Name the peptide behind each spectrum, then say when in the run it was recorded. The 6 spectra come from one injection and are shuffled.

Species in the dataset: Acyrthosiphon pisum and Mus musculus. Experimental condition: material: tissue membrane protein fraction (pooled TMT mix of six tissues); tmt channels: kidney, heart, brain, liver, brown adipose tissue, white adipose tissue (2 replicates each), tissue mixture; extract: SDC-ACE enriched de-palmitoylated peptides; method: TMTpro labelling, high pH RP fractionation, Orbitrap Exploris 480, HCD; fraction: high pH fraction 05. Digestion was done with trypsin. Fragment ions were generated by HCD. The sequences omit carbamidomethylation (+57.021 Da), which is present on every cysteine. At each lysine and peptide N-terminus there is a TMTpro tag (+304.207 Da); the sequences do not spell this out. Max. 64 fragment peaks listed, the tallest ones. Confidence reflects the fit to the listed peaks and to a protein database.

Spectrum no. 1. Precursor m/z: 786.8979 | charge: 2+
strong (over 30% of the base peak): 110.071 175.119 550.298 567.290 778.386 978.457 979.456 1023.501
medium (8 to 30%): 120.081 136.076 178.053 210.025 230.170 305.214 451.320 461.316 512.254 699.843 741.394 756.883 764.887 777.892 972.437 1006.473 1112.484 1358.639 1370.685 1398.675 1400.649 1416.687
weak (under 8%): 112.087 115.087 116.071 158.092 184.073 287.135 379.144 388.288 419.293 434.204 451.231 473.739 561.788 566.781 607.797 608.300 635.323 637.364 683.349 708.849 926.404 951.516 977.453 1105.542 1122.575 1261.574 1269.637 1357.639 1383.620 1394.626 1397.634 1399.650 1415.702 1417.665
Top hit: RWCTDVFER - high, 98%
Fragment matches:
ion	m/z
y1	175.119
y3	451.231
y4	550.298
y7	926.404
y8	1112.484
b1	461.316
b5	1023.501
b5^2	512.254
b6	1122.575
b6^2	561.788
b7	1269.637
b7^2	635.323
b8	1398.675
b8^2	699.843
y1-NH3	158.092
y2-NH3	287.135
y3-NH3	434.204
b5-NH3	1006.473
b6-NH3	1105.542
a8	1370.685
parent-H2O^2	777.892
parent-NH3^2	778.386
R-NH3 immonium	112.087
F immonium	120.081
whole tag	305.214
tR = 61.0 min

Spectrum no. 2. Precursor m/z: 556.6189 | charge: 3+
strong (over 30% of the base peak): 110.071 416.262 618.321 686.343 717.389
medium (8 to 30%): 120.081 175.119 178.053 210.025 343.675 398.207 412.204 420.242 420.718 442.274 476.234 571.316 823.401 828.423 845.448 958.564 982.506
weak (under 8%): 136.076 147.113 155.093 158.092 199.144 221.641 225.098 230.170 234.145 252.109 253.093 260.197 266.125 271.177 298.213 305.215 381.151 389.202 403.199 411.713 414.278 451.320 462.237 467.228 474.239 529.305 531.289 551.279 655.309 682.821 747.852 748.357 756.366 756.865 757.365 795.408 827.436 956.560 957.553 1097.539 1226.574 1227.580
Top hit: HEDHQVSDGALR - high, 99%
Fragment matches:
ion	m/z
y1	175.119
y4	416.262
y5	531.289
y6	618.321
y7	717.389
y8	845.448
y9	982.506
y10	1097.539
y11	1226.574
b1	442.274
b1^2	221.641
b2	571.316
b3	686.343
b3^2	343.675
b4	823.401
b4^2	412.204
b5^2	476.234
b9^2	655.309
y1-NH3	158.092
y2-NH3	271.177
y8-H2O	827.436
y8-NH3	828.423
b4-H2O^2	403.199
b5-H2O^2	467.228
a1	414.278
a4	795.408
internal DH-CO	225.098
internal DH	253.093
internal HQ	266.125
internal DHQ	381.151
H immonium	110.071
whole tag	305.215
y11 M+1	1227.580
tR = 30.4 min

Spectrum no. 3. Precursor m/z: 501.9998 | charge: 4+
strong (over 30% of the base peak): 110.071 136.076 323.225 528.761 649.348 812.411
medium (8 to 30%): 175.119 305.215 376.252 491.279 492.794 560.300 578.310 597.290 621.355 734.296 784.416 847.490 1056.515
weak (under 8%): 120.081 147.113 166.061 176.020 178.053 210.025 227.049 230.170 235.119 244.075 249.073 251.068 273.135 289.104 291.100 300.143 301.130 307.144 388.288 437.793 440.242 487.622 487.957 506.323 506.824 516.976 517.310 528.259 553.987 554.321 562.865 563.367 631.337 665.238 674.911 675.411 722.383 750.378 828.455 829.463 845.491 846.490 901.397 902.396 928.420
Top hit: ADSAYHPSCTCK - high, 99%
Fragment matches:
ion	m/z
y6	1056.515
y6^2	528.761
y7^2	597.290
b1	376.252
b2	491.279
b3	578.310
b4	649.348
b5	812.411
b3-H2O	560.300
b4-H2O	631.337
a4	621.355
a5	784.416
internal HP	235.119
internal YH-CO	273.135
internal YH	301.130
H immonium	110.071
Y immonium	136.076
whole tag	305.215
tR = 36.2 min

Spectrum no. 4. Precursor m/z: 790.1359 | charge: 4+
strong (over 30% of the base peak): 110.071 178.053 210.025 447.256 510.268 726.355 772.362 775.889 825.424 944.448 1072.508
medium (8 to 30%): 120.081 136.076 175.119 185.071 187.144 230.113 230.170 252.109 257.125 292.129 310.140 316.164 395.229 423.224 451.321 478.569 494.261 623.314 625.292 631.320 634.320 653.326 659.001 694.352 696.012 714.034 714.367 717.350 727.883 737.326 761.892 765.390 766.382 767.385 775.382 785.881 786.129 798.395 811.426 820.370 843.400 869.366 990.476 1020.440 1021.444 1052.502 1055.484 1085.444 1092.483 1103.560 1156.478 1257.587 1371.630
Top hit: ASYGDRHCISVVHNGQQTAFDFTSR - high, 99%
Fragment matches:
ion	m/z
y1	175.119
y4	510.268
y5	625.292
y6	772.362
y7	843.400
y8	944.448
y9	1072.508
y11	1257.587
y12	1371.630
b5	798.395
b10^2	726.355
b11^2	775.889
b12^2	825.424
b14^3	634.320
b15^3	653.326
b16^3	696.012
y9-NH3	1055.484
b10-H2O^2	717.350
parent-NH3^4	785.881
internal QT	230.113
internal HN	252.109
internal QQ	257.125
H immonium	110.071
F immonium	120.081
Y immonium	136.076
parent-NH3^4 M+1	786.129
tR = 57.7 min

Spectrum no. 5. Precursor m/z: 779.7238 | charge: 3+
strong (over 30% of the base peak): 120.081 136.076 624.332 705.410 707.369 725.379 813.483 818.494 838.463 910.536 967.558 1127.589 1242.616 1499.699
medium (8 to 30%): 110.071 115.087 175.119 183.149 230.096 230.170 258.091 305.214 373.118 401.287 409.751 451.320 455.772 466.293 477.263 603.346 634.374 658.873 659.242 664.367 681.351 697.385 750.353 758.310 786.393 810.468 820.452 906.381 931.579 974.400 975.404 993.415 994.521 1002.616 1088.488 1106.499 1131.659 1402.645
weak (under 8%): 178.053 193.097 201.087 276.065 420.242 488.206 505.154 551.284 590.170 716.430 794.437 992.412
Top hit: GDFTIPCDCGPPLSDLLR - high, 98%
Fragment matches:
ion	m/z
y1	175.119
y3	401.287
y5	603.346
y6	716.430
y7	813.483
y8	910.536
y8^2	455.772
y9	967.558
y10	1127.589
y11	1242.616
y12	1402.645
y13	1499.699
y13^2	750.353
b2	477.263
b3	624.332
b4	725.379
b5	838.463
b4-H2O	707.369
b5-H2O	820.452
a4	697.385
a5	810.468
internal PC-CO	230.096
internal PC	258.091
internal CD	276.065
internal PCD	373.118
internal PCDCG	590.170
F immonium	120.081
whole tag	305.214
tR = 88.8 min

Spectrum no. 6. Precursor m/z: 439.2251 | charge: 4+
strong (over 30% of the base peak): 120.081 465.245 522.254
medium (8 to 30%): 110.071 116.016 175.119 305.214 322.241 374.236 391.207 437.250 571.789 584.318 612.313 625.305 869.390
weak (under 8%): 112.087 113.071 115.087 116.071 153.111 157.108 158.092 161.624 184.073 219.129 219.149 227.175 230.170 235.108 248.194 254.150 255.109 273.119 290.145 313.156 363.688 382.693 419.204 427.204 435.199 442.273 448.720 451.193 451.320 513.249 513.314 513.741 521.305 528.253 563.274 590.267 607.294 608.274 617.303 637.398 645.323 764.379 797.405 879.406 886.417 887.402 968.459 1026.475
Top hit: CFVFDRPTHDR - high, 99%
Fragment matches:
ion	m/z
y1	175.119
y2	290.145
y3	427.204
y4	528.253
y5	625.305
y5^2	313.156
y6^2	391.207
y7^2	448.720
y8^2	522.254
y9^2	571.789
y10^2	645.323
b1	465.245
b2	612.313
y1-H2O	157.108
y1-NH3	158.092
y2-NH3	273.119
y5-H2O	607.294
y5-NH3	608.274
y6-NH3	764.379
y6-NH3^2	382.693
y7-NH3	879.406
y8-NH3	1026.475
y8-H2O^2	513.249
y8-NH3^2	513.741
y9-NH3^2	563.274
a1	437.250
a2	584.318
internal FDR	419.204
internal PTHD	451.193
H immonium	110.071
R-NH3 immonium	112.087
F immonium	120.081
whole tag	305.214
tR = 53.2 min